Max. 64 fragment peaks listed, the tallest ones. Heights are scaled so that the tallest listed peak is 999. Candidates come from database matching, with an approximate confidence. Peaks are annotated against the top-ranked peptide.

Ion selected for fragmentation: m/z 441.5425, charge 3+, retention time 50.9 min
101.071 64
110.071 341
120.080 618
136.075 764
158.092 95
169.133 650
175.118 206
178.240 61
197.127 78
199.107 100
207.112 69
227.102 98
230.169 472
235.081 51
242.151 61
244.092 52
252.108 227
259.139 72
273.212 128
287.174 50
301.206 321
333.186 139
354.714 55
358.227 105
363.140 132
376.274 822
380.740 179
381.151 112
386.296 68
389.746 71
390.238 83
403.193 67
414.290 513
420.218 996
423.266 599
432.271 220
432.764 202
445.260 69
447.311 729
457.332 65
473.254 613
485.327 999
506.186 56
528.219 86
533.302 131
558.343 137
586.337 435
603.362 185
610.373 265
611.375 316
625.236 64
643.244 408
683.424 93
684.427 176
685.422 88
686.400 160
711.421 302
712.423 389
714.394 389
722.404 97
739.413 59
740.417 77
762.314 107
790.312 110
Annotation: y1 +R 175.118, y3 +GT 333.186, y4 +S 420.218, y5 +I 533.302, b2 +HN 252.108, b3 +E 381.151, b4 +F 528.219, b5 +D 643.244, b6 +F 790.312, y1-NH3 158.092, y2-NH3 259.139, y4-NH3 403.193, b2-NH3 235.081, b3-H2O 363.140, b5-H2O 625.236, a6 762.314, int NEFD 506.186, immonium H 110.071, immonium F 120.080
Best hit: HNEFDFISGTR
Match confidence: secure
Error: +0.4 ppm | Explained intensity: 26% | Backbone bonds with an ion: 8 of 10 | Precursor neutral mass: 1321.606 Da

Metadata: Derived from Felis catus. Conditions of this sample: material: kidney cortex. enzyme=trypsin. The instrument used was Orbitrap Fusion Lumos.